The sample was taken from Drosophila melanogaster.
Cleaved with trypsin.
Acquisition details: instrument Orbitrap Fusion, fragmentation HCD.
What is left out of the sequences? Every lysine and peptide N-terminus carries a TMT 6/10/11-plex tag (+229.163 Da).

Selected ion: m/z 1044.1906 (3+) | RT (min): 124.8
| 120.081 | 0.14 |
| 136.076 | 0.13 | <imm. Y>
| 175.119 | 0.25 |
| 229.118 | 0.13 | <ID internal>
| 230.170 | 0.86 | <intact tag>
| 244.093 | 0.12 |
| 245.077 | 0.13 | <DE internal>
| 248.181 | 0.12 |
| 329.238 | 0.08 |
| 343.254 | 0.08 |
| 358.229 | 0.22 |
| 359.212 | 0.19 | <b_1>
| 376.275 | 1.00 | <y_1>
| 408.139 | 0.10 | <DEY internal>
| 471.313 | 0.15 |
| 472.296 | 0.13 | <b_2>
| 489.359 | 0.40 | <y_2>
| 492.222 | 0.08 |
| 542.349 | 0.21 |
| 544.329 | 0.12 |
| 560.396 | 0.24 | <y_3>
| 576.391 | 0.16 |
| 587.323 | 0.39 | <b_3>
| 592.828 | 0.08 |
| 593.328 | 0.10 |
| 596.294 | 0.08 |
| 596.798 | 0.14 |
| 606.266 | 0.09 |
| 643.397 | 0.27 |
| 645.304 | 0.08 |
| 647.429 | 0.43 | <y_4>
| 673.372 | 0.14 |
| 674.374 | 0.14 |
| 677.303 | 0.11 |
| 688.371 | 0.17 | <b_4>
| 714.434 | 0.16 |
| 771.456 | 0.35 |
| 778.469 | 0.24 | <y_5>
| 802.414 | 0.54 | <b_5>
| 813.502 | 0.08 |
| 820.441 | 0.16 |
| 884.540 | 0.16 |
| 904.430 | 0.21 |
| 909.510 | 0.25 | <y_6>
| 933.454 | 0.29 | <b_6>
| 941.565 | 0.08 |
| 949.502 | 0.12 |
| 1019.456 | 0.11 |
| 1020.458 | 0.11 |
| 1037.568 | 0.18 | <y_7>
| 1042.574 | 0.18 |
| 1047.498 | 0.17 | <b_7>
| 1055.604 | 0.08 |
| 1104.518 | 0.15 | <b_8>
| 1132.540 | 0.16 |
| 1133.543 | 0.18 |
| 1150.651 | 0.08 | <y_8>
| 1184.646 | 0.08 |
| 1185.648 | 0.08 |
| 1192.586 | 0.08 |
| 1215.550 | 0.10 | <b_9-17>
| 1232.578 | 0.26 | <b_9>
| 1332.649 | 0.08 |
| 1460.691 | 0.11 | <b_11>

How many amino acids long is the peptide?
A total of 23 residues.

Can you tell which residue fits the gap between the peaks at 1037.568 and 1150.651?
Spacing 113.083 -> leucine or isoleucine (L/I), residue mass 113.084.

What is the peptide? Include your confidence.
EIDTNMNGQVELDEYLQMMSAIK
ID confidence: 0.99
Probable second peptide in the scan: QLATQLGNEVEDQNNILDNLANAMDR (3+, m/z 1043.52): y_1 = 175.119, b_2 = 471.313, y_4 = 492.222, b_3 = 542.349, y_5 = 606.266, b_4 = 643.397, y_6 = 677.303, b_5 = 771.456, b_6 = 884.540, y_8 = 904.430, b_7 = 941.565, y_9 = 1019.456, b_8 = 1055.604, y_10 = 1132.540, b_9 = 1184.646